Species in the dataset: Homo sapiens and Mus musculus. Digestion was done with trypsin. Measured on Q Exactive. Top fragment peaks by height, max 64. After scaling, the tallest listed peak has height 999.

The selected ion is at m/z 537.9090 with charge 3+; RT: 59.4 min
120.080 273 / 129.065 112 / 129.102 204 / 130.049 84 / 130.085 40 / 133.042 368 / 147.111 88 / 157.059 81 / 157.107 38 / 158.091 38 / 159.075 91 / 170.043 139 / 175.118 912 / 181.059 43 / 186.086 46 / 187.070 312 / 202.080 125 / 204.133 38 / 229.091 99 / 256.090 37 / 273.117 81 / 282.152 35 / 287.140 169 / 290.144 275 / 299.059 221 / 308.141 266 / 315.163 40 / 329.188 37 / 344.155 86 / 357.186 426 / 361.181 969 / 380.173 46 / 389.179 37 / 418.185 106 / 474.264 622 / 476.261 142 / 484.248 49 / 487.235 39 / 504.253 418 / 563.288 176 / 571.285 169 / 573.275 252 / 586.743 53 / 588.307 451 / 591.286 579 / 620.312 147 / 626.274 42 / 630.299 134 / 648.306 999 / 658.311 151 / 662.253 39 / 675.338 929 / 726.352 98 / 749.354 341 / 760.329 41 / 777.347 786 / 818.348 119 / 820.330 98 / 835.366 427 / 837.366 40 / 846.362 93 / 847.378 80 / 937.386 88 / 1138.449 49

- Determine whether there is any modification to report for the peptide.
  Yep: carbamidomethylation on C8.

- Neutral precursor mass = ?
  The expression (m/z − 1.00728) × 3 evaluates to 1610.705 Da.

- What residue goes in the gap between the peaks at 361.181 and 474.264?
  The spacing comes out at 113.083. That corresponds to leucine or isoleucine (L/I), residue mass 113.084.

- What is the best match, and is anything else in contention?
  RAEFSGEC[Carbamidomethyl]SNLADR
Confidence in the match: 99%

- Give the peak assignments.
  175.118 y1, 290.144 y2, 361.181 y3, 474.264 y4, 588.307 y5, 675.338 y6, 835.366 y7, 418.185 y7^2+, 357.186 b3, 504.253 b4, 591.286 b5, 648.306 b6, 777.347 b7, 389.179 b7^2+, 937.386 b8, 1138.449 b10, 626.274 b11^2+, 157.107 y1-18, 158.091 y1-17, 273.117 y2-17, 344.155 y3-17, 571.285 y5-17, 658.311 y6-17, 818.348 y7-17, 573.275 b5-18, 287.140 b5-18^2+, 630.299 b6-18, 760.329 b7-17, 380.173 b7-18^2+, 329.188 a3, 476.261 a4, 563.288 a5, 620.312 a6, 749.354 a7, 159.075 int(GE-28), 187.070 int(GE), 202.080 int(SN), 315.163 int(SNL), 120.080 imm. F, 133.042 imm. C(cam)